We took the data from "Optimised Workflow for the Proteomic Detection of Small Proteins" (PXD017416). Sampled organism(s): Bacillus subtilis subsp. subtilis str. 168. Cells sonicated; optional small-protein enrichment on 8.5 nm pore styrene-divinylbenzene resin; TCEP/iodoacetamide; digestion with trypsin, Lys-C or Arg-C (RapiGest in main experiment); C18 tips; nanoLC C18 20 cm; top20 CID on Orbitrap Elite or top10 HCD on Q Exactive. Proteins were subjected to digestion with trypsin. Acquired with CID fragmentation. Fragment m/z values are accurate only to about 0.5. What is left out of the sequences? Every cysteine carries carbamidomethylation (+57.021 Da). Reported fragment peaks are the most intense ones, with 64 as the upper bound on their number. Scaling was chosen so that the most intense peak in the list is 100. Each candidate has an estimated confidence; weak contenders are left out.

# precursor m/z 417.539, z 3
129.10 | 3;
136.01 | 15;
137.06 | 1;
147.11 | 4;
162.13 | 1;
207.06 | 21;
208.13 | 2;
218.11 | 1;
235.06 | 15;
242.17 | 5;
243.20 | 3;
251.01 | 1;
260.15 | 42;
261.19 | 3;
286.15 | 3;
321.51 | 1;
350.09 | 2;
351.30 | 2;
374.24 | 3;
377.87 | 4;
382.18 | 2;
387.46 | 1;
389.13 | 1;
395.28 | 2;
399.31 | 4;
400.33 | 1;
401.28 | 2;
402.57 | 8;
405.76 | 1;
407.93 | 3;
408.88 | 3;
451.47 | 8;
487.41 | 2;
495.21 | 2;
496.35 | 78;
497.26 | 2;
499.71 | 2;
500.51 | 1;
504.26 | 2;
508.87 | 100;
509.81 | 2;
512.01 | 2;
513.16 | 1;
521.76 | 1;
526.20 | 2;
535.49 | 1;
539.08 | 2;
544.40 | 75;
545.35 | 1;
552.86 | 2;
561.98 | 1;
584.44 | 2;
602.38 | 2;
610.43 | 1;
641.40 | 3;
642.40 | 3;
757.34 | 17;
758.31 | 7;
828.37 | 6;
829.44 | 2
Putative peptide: YADFLHEDLK [very high]
Modifications: none
Monoisotopic mass: 1249.5979 Da
Intensity explained: 77%
Cleavages seen: 8 of 9
Protein match: Small ribosomal subunit protein uS3 (rpsC, P21465)
Protein positions: 28-37
Termini: one end was not made by the enzyme
Order not fixed by the main ion series: E7-D8
Peak labels: y1-H2O (129.10) | immonium Y (136.01) | y1 (147.11) | a2 (207.06) | b2 (235.06) | y2-H2O (242.17) | y2 (260.15) | b3 (350.09) | b6++ (374.24) | y6++ (377.87) | y7++ (451.47) | b8++ (496.35) | y4 (504.26) | y8++ (508.87) | y9++ (544.40) | y5 (641.40)